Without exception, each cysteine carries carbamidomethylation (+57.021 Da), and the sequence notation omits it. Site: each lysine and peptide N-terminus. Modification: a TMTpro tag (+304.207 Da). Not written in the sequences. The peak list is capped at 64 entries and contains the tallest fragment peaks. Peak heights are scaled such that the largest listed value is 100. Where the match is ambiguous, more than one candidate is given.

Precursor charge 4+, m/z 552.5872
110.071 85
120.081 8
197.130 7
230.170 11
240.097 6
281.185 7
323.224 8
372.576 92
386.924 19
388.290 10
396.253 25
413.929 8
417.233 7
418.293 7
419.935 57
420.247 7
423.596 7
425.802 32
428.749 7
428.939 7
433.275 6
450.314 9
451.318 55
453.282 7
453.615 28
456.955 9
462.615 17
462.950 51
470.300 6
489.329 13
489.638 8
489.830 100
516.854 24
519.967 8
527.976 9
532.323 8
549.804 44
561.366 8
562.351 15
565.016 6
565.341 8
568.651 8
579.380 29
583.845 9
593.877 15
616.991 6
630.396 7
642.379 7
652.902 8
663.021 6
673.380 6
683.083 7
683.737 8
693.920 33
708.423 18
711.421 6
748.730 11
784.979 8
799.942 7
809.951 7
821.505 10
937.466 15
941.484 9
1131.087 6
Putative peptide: KLQHAAELEQK - 99%
Mods: only the fixed ones; Elemental formula: C80[13C]21H170N20[15N]6O27; Bond coverage: 9 of 10; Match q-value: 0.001; Source protein: Inositol 1,4,5-trisphosphate-gated calcium channel ITPR2 (ITPR2, Q14571); Residues: 91-101; Organism: Homo sapiens; Residues whose order the peaks leave open: K1-L2
Marked peaks:
110.071 85 imm H
120.081 8 ?
197.130 7 ?
230.170 11 ?
240.097 6 ?
281.185 7 ?
323.224 8 ?
372.576 92 b4+++
386.924 19 ?
388.290 10 ?
396.253 25 b5+++
413.929 8 ?
417.233 7 ?
418.293 7 ?
419.935 57 b6+++
420.247 7 ?
423.596 7 ?
425.802 32 b2++
428.749 7 ?
428.939 7 ?
433.275 6 ?
450.314 9 ?
451.318 55 y1
453.282 7 ?
453.615 28 ?
456.955 9 ?
462.615 17 ?
462.950 51 b7+++
470.300 6 ?
489.329 13 ?
489.638 8 ?
489.830 100 b3++
516.854 24 ?
519.967 8 ?
527.976 9 ?
532.323 8 ?
549.804 44 ?
561.366 8 y2-H2O
562.351 15 y2-NH3
565.016 6 ?
565.341 8 ?
568.651 8 ?
579.380 29 y2
583.845 9 ?
593.877 15 b5++
616.991 6 ?
630.396 7 ?
642.379 7 ?
652.902 8 ?
663.021 6 ?
673.380 6 ?
683.083 7 ?
683.737 8 ?
693.920 33 b7++
708.423 18 y3
711.421 6 ?
748.730 11 ?
784.979 8 ?
799.942 7 ?
809.951 7 ?
821.505 10 y4
937.466 15 ?
941.484 9 ?
1131.087 6 ?

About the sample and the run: The sample was sourced from Homo sapiens. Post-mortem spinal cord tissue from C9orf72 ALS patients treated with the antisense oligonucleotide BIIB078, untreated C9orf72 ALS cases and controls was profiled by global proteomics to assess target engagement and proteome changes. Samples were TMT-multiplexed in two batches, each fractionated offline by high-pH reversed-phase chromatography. Conditions of this sample: run type: fraction series; material: spinal cord tissue; extract: high-pH reversed-phase peptide fraction; fraction: 05. The peptides come from proteins digested with trypsin. Which instrument and fragmentation? Orbitrap Astral and HCD.